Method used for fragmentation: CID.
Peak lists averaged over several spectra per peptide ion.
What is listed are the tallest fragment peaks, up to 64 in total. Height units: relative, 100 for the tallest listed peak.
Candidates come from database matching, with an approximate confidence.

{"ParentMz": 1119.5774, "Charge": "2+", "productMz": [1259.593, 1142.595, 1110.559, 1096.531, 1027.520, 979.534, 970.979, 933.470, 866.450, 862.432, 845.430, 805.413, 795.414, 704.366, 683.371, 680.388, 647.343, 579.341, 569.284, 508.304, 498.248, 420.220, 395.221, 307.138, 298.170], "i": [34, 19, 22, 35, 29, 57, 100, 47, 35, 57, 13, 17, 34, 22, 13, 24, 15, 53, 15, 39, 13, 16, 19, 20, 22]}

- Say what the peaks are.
  y2 (307.14), y3 (420.22), y5 (647.34), y6 (704.37), y7 (805.41), y8 (862.43), y9 (933.47), y10 (1096.53), y11 (1259.59), y18++ (970.98), y19++ (1027.52), b3 (298.17), b4 (395.22), b5 (508.30), b6 (579.34), b7 (680.39), b8 (795.41), b9 (866.45), b10 (979.53), b11 (1142.60), p-H2O++ (1110.56), int(PIATD) (498.25), int(PIATDA) (569.28)

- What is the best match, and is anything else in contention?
  1. SPLPIATDAIYYAGTGNLLC(cam)K 0.98

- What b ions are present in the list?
  b3, b4, b5, b6, b7, b8, b9, b10 and b11.

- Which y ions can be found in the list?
  y2, y3, y5, y6, y7, y8, y9, y10, y11, y18 and y19.

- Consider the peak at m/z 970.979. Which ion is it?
  The ion at m/z 970.979 is y18++, corresponding to the last 18 residues (PIATDAIYYAGTGNLLCK), charge 2+.